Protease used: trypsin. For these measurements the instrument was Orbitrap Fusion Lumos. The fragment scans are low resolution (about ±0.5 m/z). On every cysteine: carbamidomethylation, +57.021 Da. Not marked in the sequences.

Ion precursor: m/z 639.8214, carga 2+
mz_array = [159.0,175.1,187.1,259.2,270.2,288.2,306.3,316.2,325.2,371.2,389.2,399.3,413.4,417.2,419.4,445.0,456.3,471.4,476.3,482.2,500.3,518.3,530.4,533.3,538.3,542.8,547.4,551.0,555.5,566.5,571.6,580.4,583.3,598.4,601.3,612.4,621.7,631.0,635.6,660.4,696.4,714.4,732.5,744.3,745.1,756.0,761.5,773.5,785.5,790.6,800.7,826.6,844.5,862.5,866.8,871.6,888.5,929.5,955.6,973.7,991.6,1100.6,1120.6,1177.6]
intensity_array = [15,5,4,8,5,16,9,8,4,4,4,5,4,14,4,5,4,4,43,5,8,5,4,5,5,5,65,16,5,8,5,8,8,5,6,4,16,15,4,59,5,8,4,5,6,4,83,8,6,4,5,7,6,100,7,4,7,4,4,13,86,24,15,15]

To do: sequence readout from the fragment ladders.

From precursor m/z 639.8214 and charge 2+, the neutral mass comes to 1277.628 Da.

With water plus a proton (19.018) as the starting point, the y ladder from the C-terminus reads:
y1 175.1: +156.1 = R
y2 306.3: +131.2 = M
y3 419.4: +113.1 = L/I
y4 476.3: +56.9 = G
y5 547.4: +71.1 = A
y6 660.4: +113.0 = L/I
y7 761.5: +101.1 = T
y8 862.5: +101.0 = T
y9 991.6: +129.1 = E
y10 1120.6: +129.0 = E
y11 1177.6: +57.0 = G
Delta (MH+ - last y): 101.0 = T

Here is the b series, read from the N-terminus and starting from a proton (1.007):
b2 159.0: +158.0 = a gap that fits A + S, or G + T (order open)
b3 288.2: +129.2 = E
b4 417.2: +129.0 = E
b5 518.3: +101.1 = T
b7 732.5: +214.2 = a gap that fits D + V, or L/I + T (order open)
b? 973.7: +241.2 = a gap that fits K/Q + L/I (order open)
Final b -> MH+ less water: 286.9 = a gap that fits M + R, or T + W (order open)

The spectrum is assigned to TGEETTLAGIMR, calculated mass 1277.629 Da. The ladders do not distinguish L from I.

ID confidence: 0.99
Annotation: 862.5 = y8+; 991.6 = y9+; 761.5 = y7+; 547.4 = y5+; 660.4 = y6+; 476.3 = y4+; 288.2 = b3+; 631.0 = p-H2O++; 159.0 = b2+; 1120.6 = y10+; 1177.6 = y11+; 417.2 = b4+; 973.7 = b10+; 306.3 = y2+; 500.3 = b5-H2O+; 714.4 = b7-H2O+; 601.3 = b6-H2O+; 844.5 = y8-H2O+; 785.5 = b8-H2O+; 399.3 = b4-H2O+; 175.1 = y1+; 518.3 = b5+; 270.2 = b3-H2O+; 955.6 = b10-H2O+; 419.4 = y3+; 530.4 = y5-NH3+; 732.5 = b7+; 389.2 = a4+